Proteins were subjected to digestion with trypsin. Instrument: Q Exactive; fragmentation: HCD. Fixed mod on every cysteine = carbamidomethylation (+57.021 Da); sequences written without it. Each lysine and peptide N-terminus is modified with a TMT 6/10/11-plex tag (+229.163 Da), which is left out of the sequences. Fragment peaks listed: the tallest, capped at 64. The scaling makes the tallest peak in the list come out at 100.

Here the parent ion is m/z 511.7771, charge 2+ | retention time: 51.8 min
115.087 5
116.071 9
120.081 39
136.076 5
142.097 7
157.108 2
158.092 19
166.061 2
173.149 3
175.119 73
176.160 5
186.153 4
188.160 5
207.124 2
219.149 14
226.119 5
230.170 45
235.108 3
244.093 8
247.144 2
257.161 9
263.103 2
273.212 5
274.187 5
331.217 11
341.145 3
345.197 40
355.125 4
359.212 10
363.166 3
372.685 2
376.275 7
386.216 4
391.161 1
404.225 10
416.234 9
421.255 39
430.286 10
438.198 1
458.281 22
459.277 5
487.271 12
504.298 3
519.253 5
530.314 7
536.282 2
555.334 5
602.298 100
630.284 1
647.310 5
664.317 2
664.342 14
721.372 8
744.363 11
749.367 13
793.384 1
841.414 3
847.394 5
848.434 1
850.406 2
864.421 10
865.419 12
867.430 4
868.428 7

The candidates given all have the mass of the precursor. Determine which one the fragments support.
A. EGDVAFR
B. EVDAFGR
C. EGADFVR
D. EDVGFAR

The answer is EGADFVR, option C.

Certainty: high, 99%
Fragment assignments:
* 175.119 = y1
* 274.187 = y2
* 421.255 = y3
* 536.282 = y4
* 664.342 = y6
* 359.212 = b1
* 416.234 = b2
* 487.271 = b3
* 602.298 = b4
* 749.367 = b5
* 848.434 = b6
* 157.108 = y1-H2O
* 158.092 = y1-NH3
* 257.161 = y2-NH3
* 404.225 = y3-NH3
* 519.253 = y4-NH3
* 647.310 = y6-NH3
* 331.217 = a1
* 459.277 = a3
* 721.372 = a5
* 219.149 = int(FV-CO)
* 235.108 = int(DF-CO)
* 244.093 = int(GAD)
* 247.144 = int(FV)
* 263.103 = int(DF)
* 391.161 = int(GADF)
* 120.081 = imm. F
* 230.170 = cleaved tag